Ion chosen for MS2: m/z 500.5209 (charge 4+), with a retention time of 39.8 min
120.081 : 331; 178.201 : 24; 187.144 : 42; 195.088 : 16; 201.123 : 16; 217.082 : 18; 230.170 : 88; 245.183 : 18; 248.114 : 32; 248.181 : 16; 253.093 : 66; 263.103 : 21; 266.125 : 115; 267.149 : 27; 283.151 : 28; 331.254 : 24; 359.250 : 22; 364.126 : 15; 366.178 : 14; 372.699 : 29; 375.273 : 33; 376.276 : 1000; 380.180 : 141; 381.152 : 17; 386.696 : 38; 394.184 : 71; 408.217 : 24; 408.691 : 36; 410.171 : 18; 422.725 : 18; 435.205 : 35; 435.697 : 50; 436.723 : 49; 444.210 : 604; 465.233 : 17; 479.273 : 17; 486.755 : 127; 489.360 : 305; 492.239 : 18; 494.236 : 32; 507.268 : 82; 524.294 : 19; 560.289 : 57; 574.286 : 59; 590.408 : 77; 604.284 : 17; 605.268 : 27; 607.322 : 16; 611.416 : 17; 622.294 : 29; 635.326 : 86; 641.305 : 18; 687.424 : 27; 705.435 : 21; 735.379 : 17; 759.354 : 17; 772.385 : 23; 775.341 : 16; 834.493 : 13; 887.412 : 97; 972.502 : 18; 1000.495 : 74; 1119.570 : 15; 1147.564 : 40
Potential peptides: {"AGHQLQHDLFFDTLK[+229.1629]": "99%"}
Modifications: a TMT 6/10/11-plex tag on K15
Calculated monoisotopic mass: 1998.0526 Da
Explained intensity: 80%
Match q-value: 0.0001
From protein: Glycine dehydrogenase (decarboxylating), mitochondrial (Gldc, Q91W43)
Residues: 430-444
Organism: Mus musculus
Matched peaks:
ion	m/z
y1+	376.276
y2+	489.360
y2++	245.183
y3+	590.408
y4+	705.435
b3+	266.125
b4+	394.184
b5+	507.268
b6+	635.326
b7+	772.385
b7++	386.696
b8+	887.412
b8++	444.210
b9+	1000.495
b10+	1147.564
b10++	574.286
y1-NH3+	359.250
y4-H2O+	687.424
y5-H2O+	834.493
b3-H2O+	248.114
b8-H2O++	435.205
b8-NH3++	435.697
b9-NH3++	492.239
a5+	479.273
a9+	972.502
a10+	1119.570
internal GH	195.088
internal DT	217.082
internal HD	253.093
internal FD	263.103
internal HDL	366.178
internal QHD	381.152
internal FFD	410.171
internal LQHD	494.236
immonium F	120.081
tag ion	230.170

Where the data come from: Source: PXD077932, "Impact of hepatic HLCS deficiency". This one is from Mus musculus. Sample details: run type: fraction series; material: liver; genotype: Hlcs floxed; time: 24 h fasted; tmt mix: eGFP-injected control and iCre-injected Hlcs liver knockout; fraction: 1. Protein cleavage by trypsin. Setup: Orbitrap Fusion Lumos, HCD.